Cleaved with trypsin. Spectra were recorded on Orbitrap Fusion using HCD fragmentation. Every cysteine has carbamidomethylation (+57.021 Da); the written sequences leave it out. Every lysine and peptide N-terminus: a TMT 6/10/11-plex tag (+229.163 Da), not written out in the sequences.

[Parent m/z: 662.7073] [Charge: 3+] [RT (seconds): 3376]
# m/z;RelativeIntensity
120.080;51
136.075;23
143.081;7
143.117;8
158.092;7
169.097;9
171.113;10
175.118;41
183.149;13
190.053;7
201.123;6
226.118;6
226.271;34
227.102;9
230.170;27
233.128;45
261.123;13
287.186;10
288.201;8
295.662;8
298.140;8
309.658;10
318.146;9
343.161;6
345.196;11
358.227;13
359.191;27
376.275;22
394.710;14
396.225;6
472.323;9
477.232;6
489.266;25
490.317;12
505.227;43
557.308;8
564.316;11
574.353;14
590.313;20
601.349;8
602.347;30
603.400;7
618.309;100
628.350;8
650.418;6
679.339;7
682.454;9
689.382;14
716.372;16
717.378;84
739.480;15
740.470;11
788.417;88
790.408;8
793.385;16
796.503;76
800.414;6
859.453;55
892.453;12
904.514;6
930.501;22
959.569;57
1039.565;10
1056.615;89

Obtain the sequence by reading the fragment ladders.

The precursor's neutral mass is 1985.100 Da, given m/z 662.7073 and charge 3+.

y ladder from the C-terminus, baseline water + proton = 19.018:
y1 175.118: +156.100 = R
y2 288.201: +113.083 = L/I
y4 472.323: +184.122 = possibly A + L/I (order not shown)
y6 682.454: +210.131 = possibly L/I + P (order not shown)
y7 739.480: +57.026 = G
y8 796.503: +57.023 = G
y9 959.569: +163.066 = Y
y10 1056.615: +97.046 = P
From the end of the y ladder to the whole peptide (MH+): 929.49 = a gap of unknown composition

The b ladder begins at 1.007 (a proton) and is read from the N-terminus:
b1 345.196: +344.189 = D with the terminal +229.16
b2 505.227: +160.031 = C(+57.02)
b3 618.309: +113.082 = L/I
b4 717.378: +99.069 = V
b5 788.417: +71.039 = A
b6 859.453: +71.036 = A

Between the cleavages of b 859.453 and y 1056.615, by the precursor mass: 71.05 = A

Sequence with mass gaps: DCLVAAAPYGG[210.131 Da][184.122 Da]LR. L is written for L/I.

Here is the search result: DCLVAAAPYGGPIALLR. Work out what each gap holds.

PI accounts for the 210.131 gap (calc. 210.137).
AL accounts for the 184.122 gap (calc. 184.121).
Peptide mass: 1985.097 Da (calculated).

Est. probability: 99%
Assigned peaks: 175.118 (y1), 288.201 (y2), 472.323 (y4), 682.454 (y6), 739.480 (y7), 796.503 (y8), 959.569 (y9), 1056.615 (y10), 345.196 (b1), 505.227 (b2), 618.309 (b3), 717.378 (b4), 788.417 (b5), 859.453 (b6), 158.092 (y1-NH3), 477.232 (a2), 590.313 (a3), 689.382 (a4), 143.081 (int. AA), 143.117 (int. VA-CO), 169.097 (int. AP), 171.113 (int. VA), 233.128 (int. PY-CO), 261.123 (int. PY), 318.146 (int. PYG), 136.075 (immonium Y), 230.170 (intact tag)